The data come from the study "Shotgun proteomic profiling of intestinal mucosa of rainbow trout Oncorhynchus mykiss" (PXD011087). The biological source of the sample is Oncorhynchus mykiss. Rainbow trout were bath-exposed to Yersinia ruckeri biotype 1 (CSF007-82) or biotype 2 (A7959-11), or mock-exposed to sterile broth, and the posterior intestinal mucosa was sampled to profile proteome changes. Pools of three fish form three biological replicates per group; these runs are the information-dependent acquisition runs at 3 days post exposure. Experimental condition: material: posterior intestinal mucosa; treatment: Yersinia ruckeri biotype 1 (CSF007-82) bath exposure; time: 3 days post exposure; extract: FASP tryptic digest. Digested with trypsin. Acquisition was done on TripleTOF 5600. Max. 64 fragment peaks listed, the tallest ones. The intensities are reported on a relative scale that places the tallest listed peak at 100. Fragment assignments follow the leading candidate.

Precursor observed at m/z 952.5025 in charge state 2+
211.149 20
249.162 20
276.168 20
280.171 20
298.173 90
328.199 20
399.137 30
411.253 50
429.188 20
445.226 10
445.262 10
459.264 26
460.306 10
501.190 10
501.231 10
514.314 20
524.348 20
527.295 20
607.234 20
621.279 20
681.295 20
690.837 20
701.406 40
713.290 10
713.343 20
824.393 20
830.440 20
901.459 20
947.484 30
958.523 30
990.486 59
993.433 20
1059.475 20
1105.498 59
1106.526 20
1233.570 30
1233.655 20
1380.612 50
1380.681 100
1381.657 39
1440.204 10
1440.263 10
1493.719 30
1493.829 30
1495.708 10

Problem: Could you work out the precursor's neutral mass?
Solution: Computed: 1902.990 Da. Method: (m/z − 1.00728) × 2.

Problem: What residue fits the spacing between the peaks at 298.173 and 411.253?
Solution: Measured gap 113.080 versus residue mass 113.084: a match to leucine or isoleucine (L/I).

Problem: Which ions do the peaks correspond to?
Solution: b3 (298.17), y3-17 (328.20), b4 (411.25), y4 (459.26), b5 (524.35), y11^2+ (690.84), y6 (701.41), y7 (830.44), y8 (990.49), y9 (1105.50), y10 (1233.57), y11 (1380.68), y12 (1493.72)

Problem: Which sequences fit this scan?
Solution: SPLIIFKDC(cam)ELENAVR 99%